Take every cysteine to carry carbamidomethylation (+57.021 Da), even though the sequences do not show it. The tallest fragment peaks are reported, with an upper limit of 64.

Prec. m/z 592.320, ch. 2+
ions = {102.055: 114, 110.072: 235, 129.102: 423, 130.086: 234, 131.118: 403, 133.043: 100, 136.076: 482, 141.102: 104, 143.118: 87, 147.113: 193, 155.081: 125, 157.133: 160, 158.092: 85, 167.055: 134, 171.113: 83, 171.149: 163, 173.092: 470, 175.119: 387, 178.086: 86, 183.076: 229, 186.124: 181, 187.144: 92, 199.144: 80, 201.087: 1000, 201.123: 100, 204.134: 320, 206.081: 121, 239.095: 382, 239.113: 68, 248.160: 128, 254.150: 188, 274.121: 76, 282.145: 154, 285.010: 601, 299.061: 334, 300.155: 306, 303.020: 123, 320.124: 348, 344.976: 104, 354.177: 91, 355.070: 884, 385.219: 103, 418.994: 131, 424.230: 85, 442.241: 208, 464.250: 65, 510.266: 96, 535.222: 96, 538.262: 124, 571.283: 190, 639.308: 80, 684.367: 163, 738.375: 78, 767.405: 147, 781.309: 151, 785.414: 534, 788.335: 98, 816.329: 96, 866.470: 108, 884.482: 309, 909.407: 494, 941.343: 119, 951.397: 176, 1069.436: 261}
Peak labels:
a1+ 102.055
H immonium 110.072
y1-H2O+ 129.102
y1-NH3+ 130.086
y1+ 147.113
a2+ 173.092
b2-H2O+ 183.076
b2+ 201.087
y2+ 248.160
b3-H2O+ 282.145
b3+ 300.155
y3+ 385.219
y4-H2O+ 424.230
y4+ 442.241
b10-H2O++ 510.266
y5+ 571.283
y6+ 684.367
y7-H2O+ 767.405
y7+ 785.414
y8-H2O+ 866.470
y8+ 884.482
Best hit: EAVVTLEGHTK
Confidence in the match: very high
Modified residues: none
Molecular formula: C51H86N14O18
Matched intensity: 39%
Bonds covered: 9 of 10
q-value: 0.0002
From protein: Coronin (CORO1A, A0A9L0R8Q7)
Location: 122-132

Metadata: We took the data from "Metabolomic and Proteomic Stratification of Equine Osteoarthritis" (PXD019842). Sample: Equus caballus. Proteolysis: trypsin. The mass spectrometer was Q Exactive.